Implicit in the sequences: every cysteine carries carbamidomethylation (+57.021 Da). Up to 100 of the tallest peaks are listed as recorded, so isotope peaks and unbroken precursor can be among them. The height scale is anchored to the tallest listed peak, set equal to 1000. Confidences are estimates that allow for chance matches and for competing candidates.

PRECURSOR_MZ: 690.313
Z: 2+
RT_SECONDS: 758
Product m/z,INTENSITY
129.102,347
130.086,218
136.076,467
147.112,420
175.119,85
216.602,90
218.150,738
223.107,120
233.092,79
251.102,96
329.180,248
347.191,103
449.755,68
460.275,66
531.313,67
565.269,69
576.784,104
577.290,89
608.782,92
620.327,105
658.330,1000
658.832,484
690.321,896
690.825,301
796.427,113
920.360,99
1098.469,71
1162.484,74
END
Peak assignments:
- 147.112: y(1) +K
- 218.150: y(2) +A
- 347.191: y(3) +E
- 460.275: y(4) +I
- 531.313: y(5) +A
- 796.427: y(7) +HQ
- 565.269: y(10)²⁺ +EGM[Oxidation]
- 608.782: y(11)²⁺ +S
- 251.102: b(2) +YS
- 920.360: b(8)
- 1162.484: b(10) +IE
- 129.102: y(1)-H2O
- 130.086: y(1)-NH3
- 329.180: y(3)-H2O
- 576.784: y(11)-CH4SO²⁺
- 233.092: b(2)-H2O
- 223.107: a(2)
- 136.076: imm. Y
- 577.290: y(11)-CH4SO²⁺ 13C
Likeliest peptide: YSEGM[Oxidation]HQAIEAK - fairly high
Molecular formula: C58H90N16O21S
Calculated monoisotopic mass: 1378.6187 Da
Matched intensity: 54%
Backbone bonds with an ion: 8 of 11
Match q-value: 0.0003
Source protein: Protein translocase subunit SecA (secA, Q0RR55)
Position in protein: 329-340
Neutral mass: 1378.611 Da

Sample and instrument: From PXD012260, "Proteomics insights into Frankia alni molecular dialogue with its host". The material is from Frankia alni ACN14a. Experimental condition: strain: ACN14a. Digestion of the proteins employed trypsin. Data were collected on Q Exactive.